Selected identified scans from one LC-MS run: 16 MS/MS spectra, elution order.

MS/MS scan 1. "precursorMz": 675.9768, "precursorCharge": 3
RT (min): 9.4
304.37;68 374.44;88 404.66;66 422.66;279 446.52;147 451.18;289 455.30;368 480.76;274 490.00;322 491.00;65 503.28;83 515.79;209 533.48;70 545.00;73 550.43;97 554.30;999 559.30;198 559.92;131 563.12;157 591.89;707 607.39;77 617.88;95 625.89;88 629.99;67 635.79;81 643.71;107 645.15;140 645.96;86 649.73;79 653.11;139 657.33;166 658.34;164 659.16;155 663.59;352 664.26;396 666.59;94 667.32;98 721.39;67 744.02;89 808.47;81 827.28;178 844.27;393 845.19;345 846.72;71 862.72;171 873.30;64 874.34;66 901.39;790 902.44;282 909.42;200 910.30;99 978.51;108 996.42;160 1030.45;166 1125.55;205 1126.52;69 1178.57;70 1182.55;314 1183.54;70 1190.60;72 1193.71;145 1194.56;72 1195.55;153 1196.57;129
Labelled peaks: 503.28 [y4+], 844.27 [y7+], 422.66 [y7++], 901.39 [y8+], 451.18 [y8++], 1030.45 [y9+], 515.79 [y9++], 559.30 [y10++], 721.39 [b4+], 808.47 [b5+], 404.66 [b5++], 909.42 [b6+], 455.30 [b6++], 996.42 [b7+], 1125.55 [b8+], 563.12 [b8++], 1182.55 [b9+], 591.89 [b9++], 978.51 [b7-H2O+], 554.30 [b8-H2O++], 827.28 [b13++ or y7-NH3+], 902.44 [y8+ isotope], 910.30 [b6+ isotope], 1126.52 [b8+ isotope], 1183.54 [b9+ isotope]
Proposed peptides:
* (tmtpro)-TEADSTSEGPEDEAQR [99%]
Calculated mass: 2024.9095 Da
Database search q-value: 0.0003

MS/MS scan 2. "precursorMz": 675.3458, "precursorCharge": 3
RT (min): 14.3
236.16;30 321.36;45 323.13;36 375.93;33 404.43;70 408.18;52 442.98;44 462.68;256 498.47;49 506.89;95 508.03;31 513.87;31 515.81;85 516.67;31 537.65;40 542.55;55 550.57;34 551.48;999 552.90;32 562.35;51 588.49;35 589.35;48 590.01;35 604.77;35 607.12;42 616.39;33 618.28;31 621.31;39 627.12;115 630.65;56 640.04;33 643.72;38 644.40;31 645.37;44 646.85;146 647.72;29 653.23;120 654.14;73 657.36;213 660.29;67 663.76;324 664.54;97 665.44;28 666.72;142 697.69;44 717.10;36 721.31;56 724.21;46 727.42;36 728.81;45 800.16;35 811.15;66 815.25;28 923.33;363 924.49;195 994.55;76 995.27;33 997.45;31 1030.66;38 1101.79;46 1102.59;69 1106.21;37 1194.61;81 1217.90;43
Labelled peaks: 923.33 [y9+], 462.68 [y9++], 994.55 [y10+], 811.15 [y16++], 404.43 [b1+], 630.65 [b3+], 1030.66 [b7+], 515.81 [b7++], 1101.79 [b8+], 551.48 [y5+ or b8++], 924.49 [y9+ isotope]
Proposed peptides:
* (tmtpro)-VPEGQSQAPSSTSTSTR [90%]
Calculated mass: 2023.0143 Da
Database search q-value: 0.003

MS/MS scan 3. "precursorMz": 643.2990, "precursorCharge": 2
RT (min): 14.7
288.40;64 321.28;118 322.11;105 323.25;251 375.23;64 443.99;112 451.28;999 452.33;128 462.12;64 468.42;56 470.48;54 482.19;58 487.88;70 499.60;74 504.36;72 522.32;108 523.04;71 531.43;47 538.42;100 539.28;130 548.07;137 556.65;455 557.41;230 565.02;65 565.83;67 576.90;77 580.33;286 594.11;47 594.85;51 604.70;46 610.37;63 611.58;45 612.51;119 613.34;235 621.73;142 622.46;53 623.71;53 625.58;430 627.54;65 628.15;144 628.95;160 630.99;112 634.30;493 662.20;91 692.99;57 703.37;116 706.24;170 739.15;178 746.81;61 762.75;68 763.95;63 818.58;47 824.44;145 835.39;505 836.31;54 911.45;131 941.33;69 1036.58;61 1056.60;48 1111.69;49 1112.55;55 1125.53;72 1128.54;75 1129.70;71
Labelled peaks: 451.28 [y1+], 580.33 [y2+], 824.44 [y4+], 911.45 [y5+], 1112.55 [y7+], 556.65 [y7++], 375.23 [b3+], 462.12 [b4+], 706.24 [b6+], 835.39 [b7+], 634.30 [prec-H2O++], 452.33 [y1+ isotope], 836.31 [b7+ isotope]
Proposed peptides:
* (ac)-MNSSDEEK(tmtpro) [99%]
Calculated mass: 1284.5828 Da
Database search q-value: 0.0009

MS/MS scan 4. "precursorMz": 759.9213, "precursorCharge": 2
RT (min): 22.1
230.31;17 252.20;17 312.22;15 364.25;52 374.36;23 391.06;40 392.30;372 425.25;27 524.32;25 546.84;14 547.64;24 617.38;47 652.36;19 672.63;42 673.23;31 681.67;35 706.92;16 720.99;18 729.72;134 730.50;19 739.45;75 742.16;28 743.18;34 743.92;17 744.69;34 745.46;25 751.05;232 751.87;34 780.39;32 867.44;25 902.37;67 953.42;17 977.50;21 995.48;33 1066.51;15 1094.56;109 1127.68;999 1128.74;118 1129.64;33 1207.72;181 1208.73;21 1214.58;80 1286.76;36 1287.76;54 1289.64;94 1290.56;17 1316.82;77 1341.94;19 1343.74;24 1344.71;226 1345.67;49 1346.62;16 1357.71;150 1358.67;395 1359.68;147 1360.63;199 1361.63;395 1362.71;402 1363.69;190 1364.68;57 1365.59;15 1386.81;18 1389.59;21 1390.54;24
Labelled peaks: 312.22 [y2+], 425.25 [y3+], 524.32 [y4+], 739.45 [y6+], 902.37 [y7+], 1127.68 [y9+], 392.30 [b1+], 617.38 [b3+], 780.39 [b4+], 867.44 [b5+], 995.48 [b6+], 1094.56 [b7+], 1207.72 [b8+], 1344.71 [b9+], 977.50 [b6-H2O+], 364.25 [a1+], 1316.82 [a9+], 751.05 [prec-H2O++], 1128.74 [y9+ isotope], 1208.73 [b8+ isotope], 1345.67 [b9+ isotope]
Proposed peptides:
* (tmtpro)-SPQYSQVIHR [99%]
Calculated mass: 1517.8275 Da
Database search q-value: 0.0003

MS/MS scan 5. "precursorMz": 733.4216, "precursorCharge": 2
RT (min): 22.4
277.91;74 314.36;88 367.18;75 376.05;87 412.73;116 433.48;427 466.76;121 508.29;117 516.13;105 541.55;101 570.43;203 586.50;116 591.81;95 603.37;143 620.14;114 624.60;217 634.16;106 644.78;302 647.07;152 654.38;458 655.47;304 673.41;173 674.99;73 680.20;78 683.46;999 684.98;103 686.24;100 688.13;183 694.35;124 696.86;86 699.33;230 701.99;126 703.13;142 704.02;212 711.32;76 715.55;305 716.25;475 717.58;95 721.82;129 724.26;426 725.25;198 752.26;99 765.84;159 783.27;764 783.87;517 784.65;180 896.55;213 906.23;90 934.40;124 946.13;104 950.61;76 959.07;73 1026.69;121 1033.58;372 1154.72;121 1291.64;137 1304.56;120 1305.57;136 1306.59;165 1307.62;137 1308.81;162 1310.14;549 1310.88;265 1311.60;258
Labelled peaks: 686.24 [y5+], 783.27 [y6+], 896.55 [y7+], 1033.58 [y8+], 433.48 [b1+], 570.43 [b2+], 683.46 [b3+], 1026.69 [b6+], 1154.72 [b7+], 1291.64 [b8+], 724.26 [prec-H2O++]
Proposed peptides:
* (tmtpro)-QHLPVFQHR [99%]
Calculated mass: 1464.8275 Da
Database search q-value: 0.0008

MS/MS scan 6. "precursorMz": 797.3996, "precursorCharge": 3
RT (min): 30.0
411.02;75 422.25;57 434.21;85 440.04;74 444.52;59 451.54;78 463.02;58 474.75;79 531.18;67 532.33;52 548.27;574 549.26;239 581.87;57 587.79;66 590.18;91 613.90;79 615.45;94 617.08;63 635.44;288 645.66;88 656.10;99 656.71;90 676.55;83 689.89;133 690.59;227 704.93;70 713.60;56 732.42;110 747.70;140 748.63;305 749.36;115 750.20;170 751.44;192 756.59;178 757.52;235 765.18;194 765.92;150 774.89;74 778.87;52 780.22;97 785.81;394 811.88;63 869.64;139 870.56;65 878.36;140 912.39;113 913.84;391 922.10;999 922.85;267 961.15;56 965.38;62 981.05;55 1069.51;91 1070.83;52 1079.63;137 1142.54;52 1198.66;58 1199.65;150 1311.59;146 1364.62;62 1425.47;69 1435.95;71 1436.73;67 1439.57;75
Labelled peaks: 548.27 [y2+], 635.44 [y3+], 750.20 [y4+], 965.38 [y6+], 1079.63 [y7+], 1069.51 [b8+], 1198.66 [b9+], 1311.59 [b10+], 656.10 [b10++], 1425.47 [b11+], 756.59 [b12++], 922.10 [b15++], 434.21 [y1-NH3+], 732.42 [y4-H2O+], 587.79 [y8-H2O++], 747.70 [b12-H2O++], 878.36 [y5+ or b14++], 549.26 [y2+ isotope]
Proposed peptides:
* (tmtpro)-SASSDTSEELNSQDSPK(tmtpro) [99%]
Calculated mass: 2389.1742 Da
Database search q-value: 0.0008

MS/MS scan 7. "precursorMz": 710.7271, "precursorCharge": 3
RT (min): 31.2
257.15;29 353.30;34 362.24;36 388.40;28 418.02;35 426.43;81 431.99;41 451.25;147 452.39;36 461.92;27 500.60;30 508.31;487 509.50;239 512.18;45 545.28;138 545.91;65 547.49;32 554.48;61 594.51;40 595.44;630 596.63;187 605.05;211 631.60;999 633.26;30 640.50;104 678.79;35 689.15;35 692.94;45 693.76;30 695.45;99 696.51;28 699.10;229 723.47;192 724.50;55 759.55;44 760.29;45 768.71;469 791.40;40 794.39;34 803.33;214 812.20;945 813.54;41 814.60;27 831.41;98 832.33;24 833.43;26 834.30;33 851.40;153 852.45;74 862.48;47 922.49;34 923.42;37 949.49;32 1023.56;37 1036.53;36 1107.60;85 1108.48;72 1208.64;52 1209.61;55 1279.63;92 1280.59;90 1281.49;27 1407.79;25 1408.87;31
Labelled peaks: 451.25 [y1+], 508.31 [y2+], 595.44 [y3+], 723.47 [y4+], 362.24 [y4++], 851.40 [y5+], 426.43 [y5++], 922.49 [y6+], 461.92 [y6++], 1023.56 [y7+], 813.54 [y14++], 791.40 [b5+], 862.48 [b6+], 949.49 [b7+], 1036.53 [b8+], 1107.60 [b9+], 554.48 [b9++], 1208.64 [b10+], 605.05 [b10++], 1279.63 [b11+], 640.50 [b11++], 1407.79 [b12+], 768.71 [b13++], 812.20 [b14++], 833.43 [y5-H2O+], 545.28 [b9-H2O++], 631.60 [b11-H2O++], 695.45 [b12-H2O++], 831.41 [b15-H2O++], 803.33 [b14-H2O++ or b14-NH3++], 452.39 [y1+ isotope], 596.63 [y3+ isotope], 724.50 [y4+ isotope], 852.45 [y5+ isotope], 1108.48 [b9+ isotope], 1280.59 [b11+ isotope]
Proposed peptides:
* (tmtpro)-SLTGQASSATAQQSGK(tmtpro) [99%]
Calculated mass: 2129.1574 Da
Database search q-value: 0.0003

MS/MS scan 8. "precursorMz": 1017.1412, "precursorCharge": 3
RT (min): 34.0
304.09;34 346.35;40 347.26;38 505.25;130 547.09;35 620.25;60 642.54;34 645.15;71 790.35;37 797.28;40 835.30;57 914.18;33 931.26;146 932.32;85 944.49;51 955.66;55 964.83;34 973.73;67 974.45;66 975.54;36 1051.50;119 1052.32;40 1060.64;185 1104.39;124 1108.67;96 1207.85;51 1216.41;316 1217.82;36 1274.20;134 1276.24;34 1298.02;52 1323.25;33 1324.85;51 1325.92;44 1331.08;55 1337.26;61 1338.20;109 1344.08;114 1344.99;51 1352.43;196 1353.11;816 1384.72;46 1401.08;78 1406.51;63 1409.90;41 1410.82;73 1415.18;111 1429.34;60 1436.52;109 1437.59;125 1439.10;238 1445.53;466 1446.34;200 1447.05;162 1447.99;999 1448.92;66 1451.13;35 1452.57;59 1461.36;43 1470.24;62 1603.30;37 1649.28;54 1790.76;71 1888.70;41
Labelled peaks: 1104.39 [y12+], 1216.41 [y25++], 505.25 [b2+], 931.26 [b6+], 1353.11 [b25++], 1344.08 [b25-NH3++ or b25-H2O++], 932.32 [b6+ isotope]
Proposed peptides:
* (tmtpro)-AENPTNPGPGGSGYWRPGNSGSGSDGNR [90%]
Calculated mass: 3048.3995 Da
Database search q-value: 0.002

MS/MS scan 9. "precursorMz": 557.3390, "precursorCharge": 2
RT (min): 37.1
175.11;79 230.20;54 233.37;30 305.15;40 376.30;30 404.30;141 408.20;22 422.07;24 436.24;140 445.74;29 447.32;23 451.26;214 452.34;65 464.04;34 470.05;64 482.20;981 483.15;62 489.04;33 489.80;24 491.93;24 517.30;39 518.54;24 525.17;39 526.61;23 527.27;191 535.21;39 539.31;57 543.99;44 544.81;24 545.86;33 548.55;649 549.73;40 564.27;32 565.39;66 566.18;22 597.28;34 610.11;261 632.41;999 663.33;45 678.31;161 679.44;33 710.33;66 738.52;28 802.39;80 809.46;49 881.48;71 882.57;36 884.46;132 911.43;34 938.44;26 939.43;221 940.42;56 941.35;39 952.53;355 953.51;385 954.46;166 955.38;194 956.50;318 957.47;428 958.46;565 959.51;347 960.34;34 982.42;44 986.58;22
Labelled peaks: 175.11 [y1+], 482.20 [y4+], 597.28 [y5+], 710.33 [y6+], 404.30 [b1+], 517.30 [b2+], 632.41 [b3+], 802.39 [b5+], 939.43 [b6+], 408.20 [y3-NH3+], 376.30 [a1+], 548.55 [prec-H2O++], 483.15 [y4+ isotope], 940.42 [b6+ isotope]
Proposed peptides:
* (tmtpro)-VLDGLHR [90%]
Calculated mass: 1112.6627 Da
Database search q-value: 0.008

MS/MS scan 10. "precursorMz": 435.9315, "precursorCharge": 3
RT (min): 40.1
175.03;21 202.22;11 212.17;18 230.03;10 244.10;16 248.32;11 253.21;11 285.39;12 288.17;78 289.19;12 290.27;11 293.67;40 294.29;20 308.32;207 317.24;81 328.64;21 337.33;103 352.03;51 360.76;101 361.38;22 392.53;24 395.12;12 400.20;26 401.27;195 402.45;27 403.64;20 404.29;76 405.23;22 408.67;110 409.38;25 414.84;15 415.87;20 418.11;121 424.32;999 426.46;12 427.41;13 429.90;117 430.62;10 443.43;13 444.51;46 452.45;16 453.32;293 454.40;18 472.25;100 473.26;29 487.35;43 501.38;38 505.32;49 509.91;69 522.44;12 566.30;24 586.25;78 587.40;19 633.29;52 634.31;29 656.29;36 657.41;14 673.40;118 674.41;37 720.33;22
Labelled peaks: 175.03 [y1+], 288.17 [y2+], 401.27 [y3+], 472.25 [y4+], 293.67 [y5++], 673.40 [y6+], 337.33 [y6++], 404.29 [b1+], 505.32 [b2+], 633.29 [b3+], 317.24 [b3++], 720.33 [b4+], 360.76 [b4++], 418.11 [b5++], 453.32 [b6++], 509.91 [b7++], 566.30 [b8++], 487.35 [b2-H2O+], 408.67 [b5-H2O++], 429.90 [prec-H2O+++], 402.45 [y3+ isotope], 405.23 [b1+ isotope], 473.26 [y4+ isotope], 634.31 [b3+ isotope], 674.41 [y6+ isotope]
Proposed peptides:
* (tmtpro)-VTQSNAILR [99%]
Calculated mass: 1304.7737 Da
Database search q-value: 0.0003

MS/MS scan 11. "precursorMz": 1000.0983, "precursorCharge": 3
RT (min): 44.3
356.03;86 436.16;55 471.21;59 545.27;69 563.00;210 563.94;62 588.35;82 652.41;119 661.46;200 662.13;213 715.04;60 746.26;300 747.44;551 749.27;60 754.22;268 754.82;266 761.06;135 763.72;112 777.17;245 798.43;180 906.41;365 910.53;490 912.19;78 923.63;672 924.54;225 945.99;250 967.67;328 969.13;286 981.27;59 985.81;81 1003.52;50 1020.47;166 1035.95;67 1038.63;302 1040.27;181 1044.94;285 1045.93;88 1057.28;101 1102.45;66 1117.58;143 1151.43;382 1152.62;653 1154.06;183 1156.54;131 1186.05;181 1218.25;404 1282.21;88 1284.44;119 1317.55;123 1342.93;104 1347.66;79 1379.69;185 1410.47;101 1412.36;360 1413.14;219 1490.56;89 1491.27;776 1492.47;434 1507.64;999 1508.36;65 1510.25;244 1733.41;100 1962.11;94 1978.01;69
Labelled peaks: 563.00 [y4+], 662.13 [y5+], 777.17 [y6+], 906.41 [y7+], 1491.27 [y12+], 746.26 [y12++], 923.63 [y15++], 1044.94 [y17++], 747.44 [b4+], 910.53 [b5+], 1038.63 [b6+], 1152.62 [b7+], 1507.64 [b10+], 1978.01 [b14+], 1218.25 [b18++], 1412.36 [b21++], 545.27 [y4-H2O+], 1003.52 [y8-H2O+], 1035.95 [y17-H2O++], 1117.58 [y18-H2O++], 1020.47 [b6-H2O+], 1490.56 [b10-NH3+], 1102.45 [b16-H2O++], 563.94 [y4+ isotope]
Proposed peptides:
* (tmtpro)-NNDVYQNPEEPEDEDEDVQMER [99%]
Calculated mass: 2997.2743 Da
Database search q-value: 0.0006

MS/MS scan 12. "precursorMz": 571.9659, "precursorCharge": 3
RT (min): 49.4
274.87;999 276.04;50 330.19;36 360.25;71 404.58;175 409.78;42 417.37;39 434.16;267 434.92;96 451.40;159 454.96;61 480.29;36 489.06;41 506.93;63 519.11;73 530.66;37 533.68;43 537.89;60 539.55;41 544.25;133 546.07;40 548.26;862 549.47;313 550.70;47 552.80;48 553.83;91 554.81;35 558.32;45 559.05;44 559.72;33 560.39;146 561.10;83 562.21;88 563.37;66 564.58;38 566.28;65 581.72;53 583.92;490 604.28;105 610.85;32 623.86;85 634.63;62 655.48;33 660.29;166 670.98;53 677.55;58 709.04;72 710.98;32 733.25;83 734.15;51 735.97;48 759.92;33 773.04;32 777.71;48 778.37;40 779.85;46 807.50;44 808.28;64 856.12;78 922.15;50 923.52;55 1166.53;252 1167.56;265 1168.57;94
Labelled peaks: 451.40 [y1+], 548.26 [y2+], 274.87 [y2++], 677.55 [y3+], 434.16 [b1+], 660.29 [b3+], 807.50 [b4+], 404.58 [b4++], 1166.53 [b7+], 583.92 [b7++]
Proposed peptides:
* (tmtpro)-EPEFDDEPK(tmtpro) [99%]
Calculated mass: 1712.8754 Da
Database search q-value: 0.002

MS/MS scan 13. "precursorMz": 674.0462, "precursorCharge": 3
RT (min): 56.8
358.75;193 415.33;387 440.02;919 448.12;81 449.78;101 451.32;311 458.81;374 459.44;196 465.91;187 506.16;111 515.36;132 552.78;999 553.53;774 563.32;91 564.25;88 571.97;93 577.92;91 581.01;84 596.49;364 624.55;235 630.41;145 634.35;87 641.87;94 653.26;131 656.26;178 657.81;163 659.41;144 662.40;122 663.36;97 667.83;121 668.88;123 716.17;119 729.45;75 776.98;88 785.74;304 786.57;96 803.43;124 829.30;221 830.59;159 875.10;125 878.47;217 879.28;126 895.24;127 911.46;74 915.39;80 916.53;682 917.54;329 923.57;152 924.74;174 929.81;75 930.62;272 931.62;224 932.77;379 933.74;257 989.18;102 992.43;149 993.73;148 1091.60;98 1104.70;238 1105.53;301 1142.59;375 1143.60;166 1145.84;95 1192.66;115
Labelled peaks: 451.32 [y1+], 878.47 [y5+], 440.02 [y5++], 1104.70 [y7+], 552.78 [y7++], 596.49 [y8++], 415.33 [b6++], 916.53 [b7+], 458.81 [b7++], 1142.59 [b9+], 571.97 [b9++], 785.74 [b13++], 449.78 [b7-H2O++], 653.26 [y3+ or y9++], 879.28 [y5+ isotope], 917.54 [b7+ isotope], 1143.60 [b9+ isotope]
Proposed peptides:
* (tmtpro)-APTAALSPEPQDSK(tmtpro) [90%]
Calculated mass: 2019.1134 Da
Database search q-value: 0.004

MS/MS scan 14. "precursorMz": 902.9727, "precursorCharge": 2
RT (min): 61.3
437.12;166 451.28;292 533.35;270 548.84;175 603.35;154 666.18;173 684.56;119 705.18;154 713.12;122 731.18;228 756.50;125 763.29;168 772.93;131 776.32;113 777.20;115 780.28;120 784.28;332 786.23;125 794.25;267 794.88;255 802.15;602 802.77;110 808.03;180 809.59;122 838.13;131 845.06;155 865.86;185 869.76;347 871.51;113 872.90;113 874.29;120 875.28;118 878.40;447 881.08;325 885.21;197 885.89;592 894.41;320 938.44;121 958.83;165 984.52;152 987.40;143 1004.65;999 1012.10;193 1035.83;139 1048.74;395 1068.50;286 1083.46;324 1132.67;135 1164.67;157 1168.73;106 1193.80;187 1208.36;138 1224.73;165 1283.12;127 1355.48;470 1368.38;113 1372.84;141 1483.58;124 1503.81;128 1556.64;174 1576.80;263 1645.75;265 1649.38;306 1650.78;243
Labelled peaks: 451.28 [y1+], 780.28 [y4+], 1068.50 [y7+], 763.29 [y4-NH3+], 894.41 [prec-H2O++]
Proposed peptides:
* (tmtpro)-FADVAGC(cam)EEAK(tmtpro) [90%]
Calculated mass: 1803.9322 Da
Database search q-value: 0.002

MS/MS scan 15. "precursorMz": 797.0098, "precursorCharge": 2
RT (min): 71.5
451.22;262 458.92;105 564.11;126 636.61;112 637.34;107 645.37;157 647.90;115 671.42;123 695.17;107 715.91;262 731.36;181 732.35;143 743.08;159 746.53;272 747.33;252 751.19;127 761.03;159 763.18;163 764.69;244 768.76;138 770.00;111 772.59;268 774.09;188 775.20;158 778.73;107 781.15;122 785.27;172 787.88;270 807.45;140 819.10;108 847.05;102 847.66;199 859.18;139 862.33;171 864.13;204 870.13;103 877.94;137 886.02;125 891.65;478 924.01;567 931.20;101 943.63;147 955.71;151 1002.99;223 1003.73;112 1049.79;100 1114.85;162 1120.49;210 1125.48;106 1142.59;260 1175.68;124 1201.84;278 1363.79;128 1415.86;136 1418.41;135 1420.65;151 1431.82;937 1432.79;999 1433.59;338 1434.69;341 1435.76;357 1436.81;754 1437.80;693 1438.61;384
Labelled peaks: 451.22 [y1+], 847.66 [y4+], 1003.73 [y5+], 1201.84 [y7+], 746.53 [b4+], 1142.59 [b7+]
Proposed peptides:
* (tmtpro)-SVVRPWIK(tmtpro) [90%]
Calculated mass: 1592.0059 Da
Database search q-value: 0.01

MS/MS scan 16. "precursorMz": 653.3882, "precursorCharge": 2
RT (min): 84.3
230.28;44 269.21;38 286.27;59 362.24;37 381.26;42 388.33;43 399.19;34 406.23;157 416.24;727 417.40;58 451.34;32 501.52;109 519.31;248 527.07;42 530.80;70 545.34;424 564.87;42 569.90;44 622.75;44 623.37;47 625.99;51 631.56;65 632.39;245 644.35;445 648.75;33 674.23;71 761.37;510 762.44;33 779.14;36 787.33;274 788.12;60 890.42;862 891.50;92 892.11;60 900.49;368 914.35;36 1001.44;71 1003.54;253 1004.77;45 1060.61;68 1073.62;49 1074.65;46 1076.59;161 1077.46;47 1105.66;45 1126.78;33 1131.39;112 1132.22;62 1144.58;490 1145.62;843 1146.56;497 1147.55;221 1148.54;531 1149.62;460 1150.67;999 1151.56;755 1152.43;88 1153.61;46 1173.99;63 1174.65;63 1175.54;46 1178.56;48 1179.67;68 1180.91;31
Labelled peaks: 416.24 [y4+], 545.34 [y5+], 674.23 [y6+], 787.33 [y7+], 900.49 [y8+], 406.23 [b1+], 519.31 [b2+], 632.39 [b3+], 761.37 [b4+], 890.42 [b5+], 1003.54 [b6+], 1060.61 [b7+], 399.19 [y4-NH3+], 644.35 [prec-H2O++], 417.40 [y4+ isotope], 762.44 [b4+ isotope], 891.50 [b5+ isotope]
Proposed peptides:
* (tmtpro)-TILEELGAR [99%]
Calculated mass: 1304.7625 Da
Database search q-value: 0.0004

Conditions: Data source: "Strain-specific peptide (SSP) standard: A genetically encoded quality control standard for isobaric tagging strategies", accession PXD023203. In terms of species, the sample is from Mus musculus. A TMTpro 16-plex reference sample built from liver proteomes of eight genetically divergent mouse strains serves as a standard to measure reporter-ion interference, using peptides carrying strain-specific missense variants. The same mixed standard was injected in triplicate with three acquisition methods (high-resolution MS2, SPS-MS3, real-time-search MS3), each with and without FAIMS ion mobility. The sample: material: liver; mixed channels: liver from 8 mouse strains (129S1/SvImJ, A/J, C57BL/6J, CAST/EiJ, NOD/ShiLtJ, NZO/HlLtJ, PWK/PhJ, WSB/EiJ). Peptides were generated by digestion with trypsin. The mass spectrometer used was Orbitrap Eclipse, with CID as the fragmentation method. Fragment tolerance: 0.5 m/z.